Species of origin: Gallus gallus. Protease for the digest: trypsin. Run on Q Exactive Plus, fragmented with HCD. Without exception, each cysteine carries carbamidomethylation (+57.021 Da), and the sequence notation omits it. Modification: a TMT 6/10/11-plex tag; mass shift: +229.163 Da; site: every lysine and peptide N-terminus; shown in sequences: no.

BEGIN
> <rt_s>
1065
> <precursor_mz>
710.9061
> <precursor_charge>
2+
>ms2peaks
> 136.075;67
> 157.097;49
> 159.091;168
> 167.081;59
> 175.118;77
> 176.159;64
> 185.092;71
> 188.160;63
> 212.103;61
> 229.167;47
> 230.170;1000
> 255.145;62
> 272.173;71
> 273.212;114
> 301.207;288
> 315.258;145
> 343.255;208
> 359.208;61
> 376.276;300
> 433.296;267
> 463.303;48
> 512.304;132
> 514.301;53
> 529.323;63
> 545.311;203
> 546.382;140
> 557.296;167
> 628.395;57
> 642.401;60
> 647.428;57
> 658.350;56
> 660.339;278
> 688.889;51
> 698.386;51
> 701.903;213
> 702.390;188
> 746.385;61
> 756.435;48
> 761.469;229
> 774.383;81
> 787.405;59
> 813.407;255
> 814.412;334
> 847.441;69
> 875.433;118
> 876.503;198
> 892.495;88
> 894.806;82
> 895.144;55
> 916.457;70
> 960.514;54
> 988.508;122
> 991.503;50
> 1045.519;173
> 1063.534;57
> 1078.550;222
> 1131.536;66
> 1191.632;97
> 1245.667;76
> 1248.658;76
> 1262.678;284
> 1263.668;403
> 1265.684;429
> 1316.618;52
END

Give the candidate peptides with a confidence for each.
#1 LSDDNTIGK (prob. 0.99)

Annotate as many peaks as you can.
230.170 → cleaved tag
376.276 → y1
660.339 → b4
433.296 → y2
761.469 → y5
1078.550 → y8
701.903 → precursor-H2O²⁺
343.255 → b1
545.311 → b3
876.503 → y6
702.390 → precursor-NH3²⁺
1045.519 → b8
315.258 → a1
546.382 → y3
988.508 → b7
875.433 → b6
774.383 → b5
746.385 → a5
647.428 → y4
960.514 → a7
Further peaks fit a co-eluting peptide: APNWDPSSGAEQTPTSPR (3+, m/z 709.68): y1 175.118, y2 272.173, b3 512.304, y6 658.350, b4 698.386, b5 813.407